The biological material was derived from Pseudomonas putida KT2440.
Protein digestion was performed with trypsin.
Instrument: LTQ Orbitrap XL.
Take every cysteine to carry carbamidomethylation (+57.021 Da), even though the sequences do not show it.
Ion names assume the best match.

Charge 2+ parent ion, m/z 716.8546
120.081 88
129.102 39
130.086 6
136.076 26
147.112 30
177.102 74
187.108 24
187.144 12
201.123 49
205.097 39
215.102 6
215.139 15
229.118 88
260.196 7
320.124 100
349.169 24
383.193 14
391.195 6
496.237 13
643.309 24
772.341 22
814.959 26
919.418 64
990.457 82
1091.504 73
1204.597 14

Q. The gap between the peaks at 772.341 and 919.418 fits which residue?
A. For a gap of 147.077, the match is phenylalanine (F), with residue mass 147.068.

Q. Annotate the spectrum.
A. 147.11 [y1 +K] | 349.17 [y3 +SD] | 496.24 [y4 +F] | 643.31 [y5 +F] | 772.34 [y6 +E] | 919.42 [y7 +F] | 990.46 [y8 +A] | 1091.50 [y9 +T] | 1204.60 [y10 +L] | 229.12 [b2 +LD] | 129.10 [y1-H2O] | 130.09 [y1-NH3] | 201.12 [a2] | 187.14 [internal LT-CO] | 215.14 [internal LT] | 120.08 [Imm-F]

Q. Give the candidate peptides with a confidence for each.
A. {"LDLTAFEFFSDK": 0.99}

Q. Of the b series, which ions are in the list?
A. b2.

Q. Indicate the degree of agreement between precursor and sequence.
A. The expected m/z is 716.8534, making the error +1.7 ppm.

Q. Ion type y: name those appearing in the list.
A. y1, y3, y4, y5, y6, y7, y8, y9 and y10.